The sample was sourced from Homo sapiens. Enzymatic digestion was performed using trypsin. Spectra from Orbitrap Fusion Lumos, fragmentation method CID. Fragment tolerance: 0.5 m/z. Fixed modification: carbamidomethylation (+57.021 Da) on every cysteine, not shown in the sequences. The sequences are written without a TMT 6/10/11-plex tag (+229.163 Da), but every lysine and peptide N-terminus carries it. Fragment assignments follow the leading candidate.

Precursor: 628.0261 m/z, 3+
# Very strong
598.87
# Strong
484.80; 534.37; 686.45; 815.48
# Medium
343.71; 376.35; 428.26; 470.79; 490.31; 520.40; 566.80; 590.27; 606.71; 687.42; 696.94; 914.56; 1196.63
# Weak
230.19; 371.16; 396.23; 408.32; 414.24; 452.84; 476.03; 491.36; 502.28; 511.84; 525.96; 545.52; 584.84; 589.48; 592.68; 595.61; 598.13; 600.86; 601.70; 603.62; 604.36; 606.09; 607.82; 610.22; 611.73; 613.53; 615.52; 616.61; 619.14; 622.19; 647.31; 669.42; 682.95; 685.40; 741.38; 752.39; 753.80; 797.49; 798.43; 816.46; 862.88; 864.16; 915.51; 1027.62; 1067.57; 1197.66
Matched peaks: 376.35 (y1); 490.31 (y2); 589.48 (y3); 686.45 (y4); 343.71 (y4 2+); 815.48 (y5); 914.56 (y6); 1027.62 (y7); 604.36 (b3); 741.38 (b4); 428.26 (b5 2+); 484.80 (b6 2+); 1067.57 (b7); 534.37 (b7 2+); 1196.63 (b8); 598.87 (b8 2+); 647.31 (b9 2+); 696.94 (b10 2+); 797.49 (y5-H2O); 491.36 (y2 iso1); 687.42 (y4 iso1); 798.43 (y5-H2O iso1); 816.46 (y5 iso1); 915.51 (y6 iso1); 1197.66 (b8 iso1)
Assignment: LNM(ox)HNLVEPVNK - 0.99
Elemental formula: C77[13C]8H142N20[15N]2O23S; Calculated mass: 1881.0548 Da; Error: +0.9 ppm; Cleavages seen: 9 of 11; Organism: Homo sapiens; Observed mass: 1881.056 Da; Order not shown by the fragments: L1-M3